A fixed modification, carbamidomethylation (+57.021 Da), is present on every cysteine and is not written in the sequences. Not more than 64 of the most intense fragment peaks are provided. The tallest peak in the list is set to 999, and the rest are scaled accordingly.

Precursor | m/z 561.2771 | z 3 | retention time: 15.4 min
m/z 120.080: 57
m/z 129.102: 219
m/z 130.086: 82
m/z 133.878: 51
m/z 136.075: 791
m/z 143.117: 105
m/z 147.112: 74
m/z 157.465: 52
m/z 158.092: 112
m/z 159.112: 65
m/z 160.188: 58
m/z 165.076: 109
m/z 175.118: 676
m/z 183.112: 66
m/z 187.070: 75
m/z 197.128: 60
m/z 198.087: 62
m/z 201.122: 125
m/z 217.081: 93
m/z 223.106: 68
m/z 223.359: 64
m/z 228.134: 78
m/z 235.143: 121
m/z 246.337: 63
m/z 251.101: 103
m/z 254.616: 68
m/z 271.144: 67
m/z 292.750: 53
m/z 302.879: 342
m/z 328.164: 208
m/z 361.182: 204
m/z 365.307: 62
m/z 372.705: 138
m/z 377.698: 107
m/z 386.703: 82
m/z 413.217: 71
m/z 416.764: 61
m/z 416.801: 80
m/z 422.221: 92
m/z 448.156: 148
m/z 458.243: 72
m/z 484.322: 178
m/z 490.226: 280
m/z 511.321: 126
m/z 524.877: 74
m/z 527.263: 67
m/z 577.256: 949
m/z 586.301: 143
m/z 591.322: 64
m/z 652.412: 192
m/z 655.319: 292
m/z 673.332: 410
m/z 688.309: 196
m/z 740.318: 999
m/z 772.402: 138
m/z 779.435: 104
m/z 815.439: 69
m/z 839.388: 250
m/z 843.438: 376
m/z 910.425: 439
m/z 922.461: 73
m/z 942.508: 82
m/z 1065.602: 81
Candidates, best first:
1. [+42.0106]-KMGVQSVAVYSEADR, probability 25%
Neutral mass: 1680.809 Da
Fragment assignments:
mz,ion
136.075,imm. Y
143.117,a1
158.092,y1-NH3
175.118,y1
187.070,internal AD
217.081,internal SE
223.106,internal YS-CO
228.134,internal VQ
251.101,internal YS
328.164,b6-H2O²⁺
361.182,y3
377.698,b7-H2O²⁺
386.703,b7²⁺
413.217,b8-H2O²⁺
422.221,b8²⁺
458.243,b4
490.226,y4
577.256,y5
586.301,b5
655.319,b6-H2O
673.332,b6
740.318,y6
772.402,b7
815.439,a8
839.388,y7
843.438,b8
910.425,y8
942.508,b9

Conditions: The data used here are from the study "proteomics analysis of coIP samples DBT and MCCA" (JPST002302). The biological material was derived from Mus musculus. The sample: genotype: wild type; treatment: anti-MCCA antibody pull-down. Peptides were generated by digestion with trypsin. Instrument: Q Exactive, HCD.